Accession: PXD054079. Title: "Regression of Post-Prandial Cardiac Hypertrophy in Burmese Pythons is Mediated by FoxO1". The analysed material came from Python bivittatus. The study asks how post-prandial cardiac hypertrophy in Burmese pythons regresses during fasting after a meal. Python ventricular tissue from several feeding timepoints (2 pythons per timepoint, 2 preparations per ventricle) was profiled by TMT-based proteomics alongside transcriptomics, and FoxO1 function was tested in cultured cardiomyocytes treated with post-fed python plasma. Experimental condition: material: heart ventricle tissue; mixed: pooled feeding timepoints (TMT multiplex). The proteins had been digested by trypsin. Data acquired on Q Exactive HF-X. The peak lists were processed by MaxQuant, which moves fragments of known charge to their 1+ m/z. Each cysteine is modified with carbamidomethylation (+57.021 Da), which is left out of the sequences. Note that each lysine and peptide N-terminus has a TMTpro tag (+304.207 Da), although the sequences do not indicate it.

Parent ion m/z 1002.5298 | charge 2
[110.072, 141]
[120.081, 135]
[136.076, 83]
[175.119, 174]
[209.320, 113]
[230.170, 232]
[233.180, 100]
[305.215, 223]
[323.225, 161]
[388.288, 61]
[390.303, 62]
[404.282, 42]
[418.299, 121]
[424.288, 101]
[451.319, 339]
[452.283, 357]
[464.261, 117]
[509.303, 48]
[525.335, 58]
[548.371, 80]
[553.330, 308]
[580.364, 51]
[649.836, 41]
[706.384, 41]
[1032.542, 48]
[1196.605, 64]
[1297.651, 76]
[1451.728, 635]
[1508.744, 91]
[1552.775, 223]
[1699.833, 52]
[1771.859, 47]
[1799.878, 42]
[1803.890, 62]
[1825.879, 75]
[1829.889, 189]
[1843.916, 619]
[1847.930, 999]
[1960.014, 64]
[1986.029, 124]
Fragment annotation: 175.119 y1 +R, 464.261 y4 +AAF, 706.384 y6 +IQ(deam), 1196.605 y10, 1297.651 y11 +T, 1451.728 y13 +PG, 1552.775 y14 +T, 452.283 b1 +F, 553.330 b2 +T, 424.288 a1, 525.335 a2, 120.081 Imm-F, 305.215 tag ion
Call: FTPGTFTNQIQ(deam)AAFR
Assignment confidence: probable, 95%
Alternative assignments: none
Elemental formula: C86[13C]7H139N21[15N]2O26
Monoisotopic mass: 2003.0437 Da
Bond coverage: 7 of 14
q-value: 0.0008
Species: Python bivittatus
Measured neutral mass: 2003.045 Da
Order not fixed by the main ion series: P3-G4, F6-Q9, I10-Q11, A12-F14